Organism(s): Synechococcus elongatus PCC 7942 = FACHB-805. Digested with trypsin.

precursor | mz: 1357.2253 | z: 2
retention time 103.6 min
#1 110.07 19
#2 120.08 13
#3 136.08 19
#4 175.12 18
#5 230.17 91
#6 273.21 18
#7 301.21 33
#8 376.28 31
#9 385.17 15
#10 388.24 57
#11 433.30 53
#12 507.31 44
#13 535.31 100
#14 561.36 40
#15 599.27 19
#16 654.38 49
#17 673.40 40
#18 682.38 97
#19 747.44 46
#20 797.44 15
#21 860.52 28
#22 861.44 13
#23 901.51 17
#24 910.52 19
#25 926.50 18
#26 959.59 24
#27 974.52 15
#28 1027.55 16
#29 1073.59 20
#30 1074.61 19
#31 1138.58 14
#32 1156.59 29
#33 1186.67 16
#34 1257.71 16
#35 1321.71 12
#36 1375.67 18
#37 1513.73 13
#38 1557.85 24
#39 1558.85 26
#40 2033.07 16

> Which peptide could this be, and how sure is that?
(tmt)-ASFFPFTEPSAEVDVLWQGK(tmt) (prob. 99%)

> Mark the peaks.
m/z 120.08: immonium F
m/z 230.17: whole tag
m/z 273.21: a1
m/z 301.21: b1
m/z 376.28: y1
m/z 385.17: int EPSA
m/z 388.24: b2
m/z 433.30: y2
m/z 507.31: a3
m/z 535.31: b3
m/z 561.36: y3
m/z 599.27: int PSAEVD
m/z 654.38: a4
m/z 682.38: b4
m/z 747.44: y4
m/z 860.52: y5
m/z 926.50: b6
m/z 959.59: y6
m/z 1027.55: b7
m/z 1074.61: y7
m/z 1138.58: b8-18
m/z 1156.59: b8
m/z 1557.85: y12
m/z 1558.85: y12 13C
Apparently also in the isolation window: (tmt)-GM(ox)LEQGIYLAPSQFEAGFTSLAHTEEDIDATLAAAR, 3+, precursor 1357.02. Ions: y1 175.12, y7 673.40, b6 861.44, y9 901.51, b7 974.52, b10 1321.71, y13 1375.67